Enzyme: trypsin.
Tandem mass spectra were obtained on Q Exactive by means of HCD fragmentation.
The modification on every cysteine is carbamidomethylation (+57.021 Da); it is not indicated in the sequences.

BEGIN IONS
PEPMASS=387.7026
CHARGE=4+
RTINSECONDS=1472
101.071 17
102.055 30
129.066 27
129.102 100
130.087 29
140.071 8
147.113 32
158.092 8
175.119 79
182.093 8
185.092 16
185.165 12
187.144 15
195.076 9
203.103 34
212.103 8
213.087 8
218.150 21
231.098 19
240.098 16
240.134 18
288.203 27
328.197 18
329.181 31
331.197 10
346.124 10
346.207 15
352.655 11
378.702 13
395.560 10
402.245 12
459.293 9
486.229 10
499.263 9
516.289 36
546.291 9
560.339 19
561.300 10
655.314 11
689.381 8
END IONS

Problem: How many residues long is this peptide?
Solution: Number of residues: 13.

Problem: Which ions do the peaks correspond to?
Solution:
y1 +K: 147.113
y2 +A: 218.150
y3 +Q: 346.207
y4 +I: 459.293
y5 +T: 560.339
y6 +E: 689.381
b2 +TE: 231.098
b3 +D: 346.124
y1-18: 129.102
y1-17: 130.087
y3-18: 328.197
y3-17: 329.181
b2-18: 213.087
a2: 203.103
imm. Q: 101.071
imm. E: 102.055

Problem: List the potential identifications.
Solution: TEDEKQKETIQAK (99%)

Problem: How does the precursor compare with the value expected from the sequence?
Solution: The theoretical m/z is 387.7032, which gives an error of -1.7 ppm.

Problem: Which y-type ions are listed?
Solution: y1, y2, y3, y4, y5 and y6.

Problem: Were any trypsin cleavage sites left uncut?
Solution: After K5 and K7; 2 in total.

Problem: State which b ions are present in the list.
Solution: b2 and b3.